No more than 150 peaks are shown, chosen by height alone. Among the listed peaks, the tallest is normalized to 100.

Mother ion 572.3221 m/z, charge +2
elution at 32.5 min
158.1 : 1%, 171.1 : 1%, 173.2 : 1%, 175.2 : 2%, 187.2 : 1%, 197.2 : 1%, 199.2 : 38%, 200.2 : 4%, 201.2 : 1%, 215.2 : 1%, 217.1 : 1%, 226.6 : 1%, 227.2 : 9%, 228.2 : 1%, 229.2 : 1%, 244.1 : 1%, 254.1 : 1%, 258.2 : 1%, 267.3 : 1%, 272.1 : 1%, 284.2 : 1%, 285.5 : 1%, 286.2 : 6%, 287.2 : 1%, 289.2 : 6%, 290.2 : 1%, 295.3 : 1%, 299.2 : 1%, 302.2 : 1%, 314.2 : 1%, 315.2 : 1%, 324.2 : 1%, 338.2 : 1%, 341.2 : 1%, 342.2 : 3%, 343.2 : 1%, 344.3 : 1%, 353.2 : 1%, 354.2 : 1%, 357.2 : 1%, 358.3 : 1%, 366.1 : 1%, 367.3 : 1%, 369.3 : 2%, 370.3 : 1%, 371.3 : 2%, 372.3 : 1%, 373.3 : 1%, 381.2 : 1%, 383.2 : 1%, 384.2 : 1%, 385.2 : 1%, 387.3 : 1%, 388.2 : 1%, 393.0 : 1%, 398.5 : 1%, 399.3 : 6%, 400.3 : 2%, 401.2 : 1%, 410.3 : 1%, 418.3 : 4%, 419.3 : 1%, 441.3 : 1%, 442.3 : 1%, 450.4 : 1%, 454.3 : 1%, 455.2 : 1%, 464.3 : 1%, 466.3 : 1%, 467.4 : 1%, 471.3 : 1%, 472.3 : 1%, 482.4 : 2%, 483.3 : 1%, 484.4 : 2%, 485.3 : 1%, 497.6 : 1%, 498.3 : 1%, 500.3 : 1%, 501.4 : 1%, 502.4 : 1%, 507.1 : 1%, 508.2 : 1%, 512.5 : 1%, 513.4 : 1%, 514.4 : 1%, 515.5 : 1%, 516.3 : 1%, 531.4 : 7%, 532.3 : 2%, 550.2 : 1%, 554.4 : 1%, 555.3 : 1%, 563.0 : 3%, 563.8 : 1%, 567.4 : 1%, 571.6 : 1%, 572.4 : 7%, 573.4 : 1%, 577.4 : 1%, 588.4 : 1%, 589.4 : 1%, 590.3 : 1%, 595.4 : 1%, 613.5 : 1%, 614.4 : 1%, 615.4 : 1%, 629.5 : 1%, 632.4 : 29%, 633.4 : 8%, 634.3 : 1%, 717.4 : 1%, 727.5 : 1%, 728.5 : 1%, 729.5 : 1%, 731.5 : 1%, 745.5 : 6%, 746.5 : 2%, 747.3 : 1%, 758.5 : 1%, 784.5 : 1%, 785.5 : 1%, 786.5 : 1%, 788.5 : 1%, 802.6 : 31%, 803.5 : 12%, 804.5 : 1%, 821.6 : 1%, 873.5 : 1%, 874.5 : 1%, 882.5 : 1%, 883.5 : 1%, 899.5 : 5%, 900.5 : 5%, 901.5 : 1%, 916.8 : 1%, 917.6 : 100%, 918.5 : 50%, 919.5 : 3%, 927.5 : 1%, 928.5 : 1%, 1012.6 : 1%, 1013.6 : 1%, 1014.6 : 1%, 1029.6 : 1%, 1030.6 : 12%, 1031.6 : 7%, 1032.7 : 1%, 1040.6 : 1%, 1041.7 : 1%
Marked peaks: 199.2: a2, 227.2: b2, 289.2: y2, 342.2: b3, 371.3: a4, 399.3: b4, 418.3: y3, 419.3: y3 M+1, 484.4: a5, 531.4: y4, 532.3: y4 M+1, 632.4: y5, 633.4: y5 M+1, 745.5: y6, 746.5: y6 M+1, 802.6: y7, 803.5: y7 M+1, 899.5: y8-18, 900.5: y8-17, 901.5: y8-17 M+1, 917.6: y8, 918.5: y8 M+1, 1030.6: y9, 1031.6: y9 M+1
Assignment: IIDGLTIENR
Probability correct: 0.99
Mods: none; Chemical formula: C49H86N14O17; Monoisotopic mass: 1142.6295 Da; Precursor error: +0.1 ppm; Intensity explained: 79%; Cleavages seen: 8 of 9; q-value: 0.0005; Observed mass: 1142.630 Da; Stretches of unproven order: N9-R10

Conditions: Sample conditions: organism: enrichment culture (Acetobacterium wieringae and Comamonas sp.); material: cells; medium: H2/bicarbonate minimal medium; treatment: isoprene; time: 10 days. Proteolytic enzyme: trypsin. Acquisition: HCD on Orbitrap Fusion Lumos. Fragments were measured at unit resolution, so match them within 0.5 m/z.